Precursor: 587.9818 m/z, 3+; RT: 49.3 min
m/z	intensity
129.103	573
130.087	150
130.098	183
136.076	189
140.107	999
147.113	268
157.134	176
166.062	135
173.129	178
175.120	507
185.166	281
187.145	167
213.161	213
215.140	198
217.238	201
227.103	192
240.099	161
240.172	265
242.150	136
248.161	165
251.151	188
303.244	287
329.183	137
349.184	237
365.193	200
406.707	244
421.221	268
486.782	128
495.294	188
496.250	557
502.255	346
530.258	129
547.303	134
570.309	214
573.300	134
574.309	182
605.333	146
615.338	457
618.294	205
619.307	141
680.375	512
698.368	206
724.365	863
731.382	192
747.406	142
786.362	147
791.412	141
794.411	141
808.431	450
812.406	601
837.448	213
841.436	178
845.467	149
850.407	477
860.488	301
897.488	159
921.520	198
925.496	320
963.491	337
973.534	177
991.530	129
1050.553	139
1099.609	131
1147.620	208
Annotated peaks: 175.12 (y1 +R), 349.18 (y3 +SS), 496.25 (y4 +F), 680.38 (y5 +K(+56.03)), 808.43 (y6 +Q), 921.52 (y7 +I), 1050.55 (y8 +E), 1147.62 (y9 +P), 574.31 (y9++), 251.15 (b2 +IH), 365.19 (b3 +N), 502.26 (b4 +H), 615.34 (b5 +L), 841.44 (b7 +PE), 421.22 (b7++), 794.41 (b13++), 791.41 (y6-NH3), 747.41 (y12-H2O++)
Best hit: IHNHLPEIQK(+56.03)FSSR, 0.90
Modifications: propionylation on K10 | Molecular formula: C79H124N24O22 | Matched intensity: 31% | Cleavages seen: 11 of 13 | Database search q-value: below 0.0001 | Precursor neutral mass: 1760.924 Da | Residues the ladder does not order: I1-H2

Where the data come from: Sample source (organism): Homo sapiens. Sample details: strain: U2OS; material: cells (histone gel bands from total extract). Digestion protease: trypsin. MS instrument: Q Exactive HF | fragmentation: HCD.